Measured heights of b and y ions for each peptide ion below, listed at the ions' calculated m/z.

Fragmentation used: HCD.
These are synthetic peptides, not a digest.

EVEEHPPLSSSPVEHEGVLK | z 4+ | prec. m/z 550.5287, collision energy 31
147.113	22	y1
229.118	7	b2
260.197	13	y2
304.171	4	y8+++
336.522	6	y9+++
341.698	8	y6++
358.161	1	b3
359.265	1	y3
365.533	2	y10+++
406.219	5	y7++
416.287	11	y4
455.753	5	y8++
493.600	4	y14+++
504.280	100	y9++
525.951	25	y15+++
545.329	11	y5
547.796	33	y10++
571.637	11	y16+++
591.312	15	y11++
614.651	5	y17+++
624.262	2	b5
634.828	36	y12++
657.665	20	y18+++
682.388	23	y6
690.688	2	y19+++
691.370	5	y13++
739.896	13	y14++
788.422	66	y15++
811.431	30	y7
910.499	9	y8
920.921	1	b17++
921.473	1	y17++
1007.552	23	y9
1035.529	1	y19++
1094.584	3	y10
1181.616	1	y11
1268.648	2	y12
1289.601	1	b12

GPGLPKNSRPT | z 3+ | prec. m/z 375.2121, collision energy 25
120.066	6	y1
155.081	13	b2
212.103	6	b3
217.118	4	y2
325.187	3	b4
351.698	5	y6++
400.225	91	y7++
456.767	3	y8++
460.251	9	y4
485.277	100	y9++
533.804	6	y10++
574.294	29	y5
702.389	5	y6
799.442	13	y7

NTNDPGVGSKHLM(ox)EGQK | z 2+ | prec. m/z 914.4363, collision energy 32
216.098	32	b2
332.193	19	y3
445.168	28	b4
599.242	12	b6
692.356	100	y13++
698.310	18	b7
857.415	13	y16++
1130.562	31	y10
1383.705	27	y13

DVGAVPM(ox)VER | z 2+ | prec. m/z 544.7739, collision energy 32
175.119	7	y1
215.103	25	b2
272.124	47	b3
304.162	1	y2
324.163	25	y5++
343.161	49	b4
373.697	3	y6++
403.230	2	y3
409.215	1	y7++
442.230	6	b5
550.265	2	y4
647.318	100	y5
746.387	19	y6
817.424	7	y7
874.445	53	y8

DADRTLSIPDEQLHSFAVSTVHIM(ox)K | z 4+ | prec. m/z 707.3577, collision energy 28
147.113	13	y1
187.071	2	b2
272.649	5	y4++
294.148	14	y2
372.707	4	y6++
380.185	14	b7++
407.232	15	y3
416.223	7	y7++
544.291	21	y4
559.247	4	b5
618.326	6	y11++
643.360	16	y5
652.328	59	y17+++
672.331	13	b6
686.856	10	y12++
744.407	14	y6
759.363	94	b7
796.389	5	b14++
807.400	14	b22+++
831.439	33	y7
839.905	5	b15++
871.948	9	y15++
872.447	100	b8
894.106	9	b24+++
913.439	6	b16++
929.462	14	y16++
948.958	30	b17++
969.500	11	b9
977.988	80	y17++
998.492	11	b18++
1084.527	8	b10
1148.613	4	y10
1213.570	4	b11
1235.645	7	y11

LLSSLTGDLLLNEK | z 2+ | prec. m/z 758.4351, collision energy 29
147.113	21	y1
227.175	80	b2
276.155	9	y2
314.207	24	b3
390.198	42	y3
401.239	18	b4
503.282	37	y4
514.324	9	b5
558.319	4	y10++
615.371	4	b6
616.366	19	y5
645.351	11	y12++
729.451	13	y6
787.420	5	b8
844.477	12	y7
900.504	6	b9
901.499	77	y8
1002.547	100	y9
1115.631	22	y10
1202.663	20	y11
1289.695	78	y12
1402.779	4	y13